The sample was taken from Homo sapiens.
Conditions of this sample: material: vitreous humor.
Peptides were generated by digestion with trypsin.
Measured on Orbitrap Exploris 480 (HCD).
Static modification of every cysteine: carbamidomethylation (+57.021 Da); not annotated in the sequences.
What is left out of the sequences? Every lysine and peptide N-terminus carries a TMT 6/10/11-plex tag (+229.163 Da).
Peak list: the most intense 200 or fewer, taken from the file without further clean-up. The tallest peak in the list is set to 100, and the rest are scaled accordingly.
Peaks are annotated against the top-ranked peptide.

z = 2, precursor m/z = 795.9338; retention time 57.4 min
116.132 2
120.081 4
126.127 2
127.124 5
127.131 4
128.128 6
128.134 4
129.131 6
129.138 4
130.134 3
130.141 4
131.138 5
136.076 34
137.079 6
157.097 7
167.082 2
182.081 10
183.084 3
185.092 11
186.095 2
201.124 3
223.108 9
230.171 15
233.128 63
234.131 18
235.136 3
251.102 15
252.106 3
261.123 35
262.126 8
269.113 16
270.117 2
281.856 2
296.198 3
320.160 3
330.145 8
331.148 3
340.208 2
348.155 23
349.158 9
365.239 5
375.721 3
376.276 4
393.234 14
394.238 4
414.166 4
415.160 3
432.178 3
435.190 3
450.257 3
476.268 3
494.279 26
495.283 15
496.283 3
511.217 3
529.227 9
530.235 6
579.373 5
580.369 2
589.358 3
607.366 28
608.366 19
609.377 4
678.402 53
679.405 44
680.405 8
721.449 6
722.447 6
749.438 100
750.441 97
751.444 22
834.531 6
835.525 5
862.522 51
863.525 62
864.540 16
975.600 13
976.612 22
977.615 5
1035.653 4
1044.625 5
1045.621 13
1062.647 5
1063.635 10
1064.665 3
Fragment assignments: 182.08 -> y1 +Y, 269.11 -> y2 +S, 432.18 -> y3 +Y, 529.23 -> y4 +P, 393.23 -> b1 +Y, 494.28 -> b2 +T, 607.37 -> b3 +I, 678.40 -> b4 +A, 749.44 -> b5 +A, 862.52 -> b6 +L, 975.60 -> b7 +L, 1062.65 -> b8 +S, 251.10 -> y2-H2O, 414.17 -> y3-H2O, 511.22 -> y4-H2O, 476.27 -> b2-H2O, 589.36 -> b3-H2O, 1044.63 -> b8-H2O, 365.24 -> a1, 579.37 -> a3, 721.45 -> a5, 834.53 -> a6, 157.10 -> int(SP-CO), 167.08 -> int(SP-H2O), 185.09 -> int(SP), 201.12 -> int(LS), 233.13 -> int(PY-CO), 261.12 -> int(PY), 330.15 -> int(SPY-H2O), 348.16 -> int(SPY), 435.19 -> int(SPYS), 136.08 -> Y immonium, 230.17 -> cleaved tag, 126.13 -> reporter, 127.12 -> reporter, 127.13 -> reporter, 128.13 -> reporter, 128.13 -> reporter, 129.13 -> reporter, 129.14 -> reporter, 130.13 -> reporter, 130.14 -> reporter, 131.14 -> reporter, 137.08 -> Y immonium isotope, 183.08 -> y1 isotope, 186.10 -> int(SP) isotope, 234.13 -> int(PY-CO) isotope, 235.14 -> int(PY-CO) 2nd isotope, 252.11 -> y2-H2O isotope, 262.13 -> int(PY) isotope, 270.12 -> y2 isotope, 331.15 -> int(SPY-H2O) isotope, 349.16 -> int(SPY) isotope, 394.24 -> b1 isotope, 495.28 -> b2 isotope, 496.28 -> b2 2nd isotope, 608.37 -> b3 isotope, 679.41 -> b4 isotope, 680.41 -> b4 2nd isotope, 722.45 -> a5 isotope, 750.44 -> b5 isotope, 751.44 -> b5 2nd isotope
Likeliest peptide: YTIAALLSPYSY (99%)
Theoretical neutral mass: 1589.8544 Da | Precursor error: -0.9 ppm | Intensity explained: 83% | Cleavages seen: 11 of 11 | Observed mass: 1589.853 Da | Residues whose order the peaks leave open: none